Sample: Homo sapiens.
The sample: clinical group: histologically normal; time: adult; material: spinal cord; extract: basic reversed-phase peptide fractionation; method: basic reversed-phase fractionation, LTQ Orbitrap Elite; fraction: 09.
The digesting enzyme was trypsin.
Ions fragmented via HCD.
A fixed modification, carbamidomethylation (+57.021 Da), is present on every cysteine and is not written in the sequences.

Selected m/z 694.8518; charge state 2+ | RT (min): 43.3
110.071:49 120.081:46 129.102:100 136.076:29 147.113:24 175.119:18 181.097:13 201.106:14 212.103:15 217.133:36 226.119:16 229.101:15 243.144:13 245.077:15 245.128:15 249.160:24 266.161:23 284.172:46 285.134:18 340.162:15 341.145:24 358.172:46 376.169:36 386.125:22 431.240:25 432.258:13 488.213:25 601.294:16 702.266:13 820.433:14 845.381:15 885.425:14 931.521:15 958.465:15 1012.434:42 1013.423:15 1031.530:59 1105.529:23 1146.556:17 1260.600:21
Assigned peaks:
147.113: y1
284.172: y2
431.240: y3
820.433: y6
1031.530: y8
1146.556: y9
1260.600: y10
243.144: b2
358.172: b3
285.134: b5 2+
845.381: b7
958.465: b8
1105.529: b9
129.102: y1-H2O
266.161: y2-H2O
226.119: b2-NH3
340.162: b3-H2O
341.145: b3-NH3
212.103: int(PN)
488.213: int(PNFE)
601.294: int(PNFEI)
110.071: imm(H)
120.081: imm(F)
Proposed peptides:
* KNDPNFEIFHK (99%)
Modifications: none
Calculated mass: 1387.6884 Da
Error: +0.4 ppm
Bond coverage: 8 of 10
Protein: Collagen alpha-1(XXVIII) chain (COL28A1, Q2UY09)
Organism: Homo sapiens
Order not fixed by the main ion series: P4-N5, F6-E7